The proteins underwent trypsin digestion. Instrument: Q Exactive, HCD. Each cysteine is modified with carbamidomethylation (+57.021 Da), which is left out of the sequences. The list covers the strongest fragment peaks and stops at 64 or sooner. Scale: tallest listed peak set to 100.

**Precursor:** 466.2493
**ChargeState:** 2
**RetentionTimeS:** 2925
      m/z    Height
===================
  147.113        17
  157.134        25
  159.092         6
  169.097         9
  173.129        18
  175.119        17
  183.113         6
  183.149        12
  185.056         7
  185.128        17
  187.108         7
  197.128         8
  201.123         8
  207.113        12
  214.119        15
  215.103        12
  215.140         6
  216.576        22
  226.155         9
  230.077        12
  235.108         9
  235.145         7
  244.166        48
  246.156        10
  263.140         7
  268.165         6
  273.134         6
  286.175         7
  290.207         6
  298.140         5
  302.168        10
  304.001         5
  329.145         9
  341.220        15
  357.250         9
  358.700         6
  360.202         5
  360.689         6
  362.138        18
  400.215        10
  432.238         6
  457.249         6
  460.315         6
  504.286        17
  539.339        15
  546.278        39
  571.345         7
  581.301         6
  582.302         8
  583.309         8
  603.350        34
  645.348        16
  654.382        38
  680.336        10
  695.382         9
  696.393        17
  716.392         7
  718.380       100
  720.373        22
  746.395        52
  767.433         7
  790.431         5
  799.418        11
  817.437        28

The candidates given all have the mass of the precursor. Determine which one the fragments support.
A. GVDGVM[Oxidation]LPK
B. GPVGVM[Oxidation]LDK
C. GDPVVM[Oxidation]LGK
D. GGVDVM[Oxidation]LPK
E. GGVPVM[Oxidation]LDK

Chosen: D (GGVDVM[Oxidation]LPK).

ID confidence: 99%
Peaks accounted for:
147.113: y1
244.166: y2
357.250: y3
504.286: y4
603.350: y5
718.380: y6
214.119: b3
329.145: b4
226.155: y2-H2O
654.382: y6-CH4SO
457.249: p-H2O²⁺
362.138: int(DVM[Oxidation])